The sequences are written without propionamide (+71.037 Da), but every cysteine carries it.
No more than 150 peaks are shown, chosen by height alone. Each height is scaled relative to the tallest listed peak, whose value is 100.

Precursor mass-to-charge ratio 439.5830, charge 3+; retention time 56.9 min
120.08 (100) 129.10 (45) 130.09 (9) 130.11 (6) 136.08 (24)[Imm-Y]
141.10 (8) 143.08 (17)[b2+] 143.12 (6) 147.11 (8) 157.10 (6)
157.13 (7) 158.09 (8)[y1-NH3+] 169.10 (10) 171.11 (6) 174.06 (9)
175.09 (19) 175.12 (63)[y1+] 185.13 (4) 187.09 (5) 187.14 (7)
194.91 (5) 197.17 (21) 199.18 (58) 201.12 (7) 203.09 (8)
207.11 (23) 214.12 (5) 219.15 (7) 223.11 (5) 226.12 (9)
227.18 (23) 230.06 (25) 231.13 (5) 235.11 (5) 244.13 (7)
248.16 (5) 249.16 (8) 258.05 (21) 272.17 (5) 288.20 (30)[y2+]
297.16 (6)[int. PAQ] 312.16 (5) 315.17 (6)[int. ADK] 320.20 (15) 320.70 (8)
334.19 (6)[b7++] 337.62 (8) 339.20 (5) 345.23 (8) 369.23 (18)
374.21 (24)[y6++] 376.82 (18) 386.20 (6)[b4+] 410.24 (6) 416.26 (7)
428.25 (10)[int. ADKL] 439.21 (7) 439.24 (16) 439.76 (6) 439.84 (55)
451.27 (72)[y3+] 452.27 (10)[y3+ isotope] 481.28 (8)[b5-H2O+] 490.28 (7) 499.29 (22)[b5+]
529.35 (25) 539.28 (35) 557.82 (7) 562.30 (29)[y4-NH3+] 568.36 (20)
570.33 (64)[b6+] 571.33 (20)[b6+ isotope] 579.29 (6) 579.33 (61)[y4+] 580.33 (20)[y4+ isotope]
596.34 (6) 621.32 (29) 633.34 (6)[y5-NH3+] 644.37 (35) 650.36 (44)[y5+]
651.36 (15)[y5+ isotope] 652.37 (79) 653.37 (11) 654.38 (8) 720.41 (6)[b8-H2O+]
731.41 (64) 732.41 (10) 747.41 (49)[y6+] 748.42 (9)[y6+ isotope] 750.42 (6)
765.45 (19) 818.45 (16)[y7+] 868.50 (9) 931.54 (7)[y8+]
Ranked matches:
* AADKLAPAQYIR - 0.99
Modifications: none; Chemical formula: C59H97N17O17; Matched intensity: 38%; Cleavages seen: 9 of 11; Observed mass: 1315.727 Da

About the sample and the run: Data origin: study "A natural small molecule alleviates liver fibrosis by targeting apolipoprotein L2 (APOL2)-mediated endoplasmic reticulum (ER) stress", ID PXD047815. Species of origin: Homo sapiens. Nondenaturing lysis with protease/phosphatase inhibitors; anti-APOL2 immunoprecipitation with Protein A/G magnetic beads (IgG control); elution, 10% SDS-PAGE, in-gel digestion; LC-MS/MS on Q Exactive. Conditions of this sample: strain: LX-2; material: cell lysate; treatment: TGF-β1. The proteins were cleaved with trypsin. Setup: Q Exactive, HCD.